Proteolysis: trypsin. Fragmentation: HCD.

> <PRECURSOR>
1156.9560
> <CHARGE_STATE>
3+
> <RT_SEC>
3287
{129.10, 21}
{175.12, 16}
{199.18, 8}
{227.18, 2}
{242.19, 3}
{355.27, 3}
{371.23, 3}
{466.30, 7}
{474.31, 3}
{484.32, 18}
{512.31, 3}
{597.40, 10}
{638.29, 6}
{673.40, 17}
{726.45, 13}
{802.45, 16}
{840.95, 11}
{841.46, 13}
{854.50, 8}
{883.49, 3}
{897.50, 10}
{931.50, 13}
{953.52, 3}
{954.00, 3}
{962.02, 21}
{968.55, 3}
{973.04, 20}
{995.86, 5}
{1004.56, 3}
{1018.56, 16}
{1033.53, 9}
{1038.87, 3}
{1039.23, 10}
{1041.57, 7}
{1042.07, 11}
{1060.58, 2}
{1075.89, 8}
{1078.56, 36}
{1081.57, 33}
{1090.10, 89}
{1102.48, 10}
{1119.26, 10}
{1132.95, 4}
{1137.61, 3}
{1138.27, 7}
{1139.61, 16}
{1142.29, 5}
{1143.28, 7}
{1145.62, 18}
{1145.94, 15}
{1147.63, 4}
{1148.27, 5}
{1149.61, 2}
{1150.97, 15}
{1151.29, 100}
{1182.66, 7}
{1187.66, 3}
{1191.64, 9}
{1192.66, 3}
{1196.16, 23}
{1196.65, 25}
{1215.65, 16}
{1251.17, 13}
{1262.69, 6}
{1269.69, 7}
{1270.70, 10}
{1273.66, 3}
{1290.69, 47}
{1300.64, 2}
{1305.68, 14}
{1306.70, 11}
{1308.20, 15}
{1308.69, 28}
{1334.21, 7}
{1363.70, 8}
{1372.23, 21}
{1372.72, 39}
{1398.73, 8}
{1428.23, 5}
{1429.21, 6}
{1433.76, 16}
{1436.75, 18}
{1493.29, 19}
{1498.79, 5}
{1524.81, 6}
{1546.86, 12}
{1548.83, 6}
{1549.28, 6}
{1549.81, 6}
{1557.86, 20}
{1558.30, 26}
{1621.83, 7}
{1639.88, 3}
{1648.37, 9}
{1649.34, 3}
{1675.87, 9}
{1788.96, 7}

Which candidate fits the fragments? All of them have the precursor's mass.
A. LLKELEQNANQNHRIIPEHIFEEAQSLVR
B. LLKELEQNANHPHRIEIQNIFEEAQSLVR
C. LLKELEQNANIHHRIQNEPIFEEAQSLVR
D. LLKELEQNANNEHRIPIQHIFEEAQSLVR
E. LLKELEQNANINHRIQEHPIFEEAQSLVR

Answer B: LLKELEQNANHPHRIEIQNIFEEAQSLVR. b and y ions matched to peaks: 26 for A, 39 for B, 27 for C, 26 for D and 26 for E.

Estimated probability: 0.99
Ion assignments:
m/z 175.12: y(1)
m/z 474.31: y(4)
m/z 673.40: y(6)
m/z 802.45: y(7)
m/z 931.50: y(8)
m/z 1078.56: y(9)
m/z 1191.64: y(10)
m/z 1305.68: y(11)
m/z 1433.76: y(12)
m/z 1546.86: y(13)
m/z 1675.87: y(14)
m/z 1788.96: y(15)
m/z 973.04: y(16)^2
m/z 1041.57: y(17)^2
m/z 1090.10: y(18)^2
m/z 1215.65: y(20)^2
m/z 1251.17: y(21)^2
m/z 1308.20: y(22)^2
m/z 1372.23: y(23)^2
m/z 1436.75: y(24)^2
m/z 1493.29: y(25)^2
m/z 1038.87: y(26)^3
m/z 1621.83: y(27)^2
m/z 227.18: b(2)
m/z 355.27: b(3)
m/z 484.32: b(4)
m/z 597.40: b(5)
m/z 726.45: b(6)
m/z 854.50: b(7)
m/z 968.55: b(8)
m/z 1290.69: b(11)
m/z 1524.81: b(13)
m/z 840.95: b(14)^2
m/z 897.50: b(15)^2
m/z 962.02: b(16)^2
m/z 1018.56: b(17)^2
m/z 1139.61: b(19)^2
m/z 1196.16: b(20)^2
m/z 1269.69: b(21)^2
m/z 1334.21: b(22)^2
m/z 1398.73: b(23)^2
m/z 1081.57: y(18)-NH3^2
m/z 1149.61: y(19)-H2O^2
m/z 1363.70: y(23)-NH3^2
m/z 1428.23: y(24)-NH3^2
m/z 1549.28: y(26)-NH3^2
m/z 466.30: b(4)-H2O
m/z 1273.66: b(11)-NH3
m/z 953.52: b(16)-NH3^2
m/z 1187.66: b(20)-NH3^2
m/z 199.18: a(2)
m/z 1150.97: parent-H2O^3
m/z 1151.29: parent-NH3^3
m/z 242.19: internal-LK
m/z 371.23: internal-LKE
m/z 841.46: b(14)^2 iso1
m/z 1042.07: y(17)^2 iso1
m/z 1308.69: y(22)^2 iso1
m/z 1372.72: y(23)^2 iso1